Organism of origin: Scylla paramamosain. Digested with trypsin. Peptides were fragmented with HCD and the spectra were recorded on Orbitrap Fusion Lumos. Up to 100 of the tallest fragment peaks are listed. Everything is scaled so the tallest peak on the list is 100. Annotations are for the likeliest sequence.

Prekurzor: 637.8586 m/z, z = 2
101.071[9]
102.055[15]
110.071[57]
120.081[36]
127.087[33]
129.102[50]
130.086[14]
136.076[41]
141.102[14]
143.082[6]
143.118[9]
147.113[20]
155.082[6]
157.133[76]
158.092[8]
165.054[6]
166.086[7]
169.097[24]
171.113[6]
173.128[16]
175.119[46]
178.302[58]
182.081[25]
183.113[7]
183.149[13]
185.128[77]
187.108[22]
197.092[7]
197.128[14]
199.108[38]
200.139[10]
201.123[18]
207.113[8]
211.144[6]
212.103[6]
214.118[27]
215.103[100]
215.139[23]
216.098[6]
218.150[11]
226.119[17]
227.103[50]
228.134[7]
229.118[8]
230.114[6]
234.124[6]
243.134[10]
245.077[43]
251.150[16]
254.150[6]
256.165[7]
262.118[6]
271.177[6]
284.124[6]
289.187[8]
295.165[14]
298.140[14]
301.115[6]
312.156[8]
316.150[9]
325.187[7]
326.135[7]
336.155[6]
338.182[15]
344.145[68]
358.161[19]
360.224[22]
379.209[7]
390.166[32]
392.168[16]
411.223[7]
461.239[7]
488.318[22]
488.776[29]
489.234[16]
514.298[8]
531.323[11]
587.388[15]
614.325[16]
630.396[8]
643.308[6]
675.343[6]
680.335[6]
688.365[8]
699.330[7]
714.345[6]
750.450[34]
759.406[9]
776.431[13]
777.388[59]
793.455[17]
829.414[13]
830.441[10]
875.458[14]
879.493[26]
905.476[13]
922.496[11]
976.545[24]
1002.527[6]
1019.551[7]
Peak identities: y(1) +K at 147.11, y(2) +A at 218.15, y(3) +A at 289.19, y(4) +A at 360.22, y(5) +K[+43.0058] at 531.32, y(6) +V at 630.40, y(7) +Y at 793.46, y(8) +E at 922.50, y(9) +P at 1019.55, b(2) +AL at 185.13, b(3) +A at 256.17, y(1)-H2O at 129.10, y(1)-NH3 at 130.09, y(2)-H2O at 200.14, y(2)-NH3 at 201.12, y(3)-H2O at 271.18, y(5)-NH3 at 514.30, y(7)-NH3 at 776.43, y(8)-NH3 at 905.48, y(9)-NH3 at 1002.53, a(2) at 157.13, int AAA at 214.12, int APE at 298.14, int PEY at 390.17, int LAPE at 411.22, int PEYV at 489.23, E immonium at 102.06, Y immonium at 136.08
What it could be:
1. ALAPEYVK[+43.0058]AAAK, fairly confident, 90%
Mods: carbamylation on K8
Molecular formula: C58H95N15O17
Theoretical neutral mass: 1273.7030 Da
Error: -0.3 ppm
Bonds covered: 10 of 11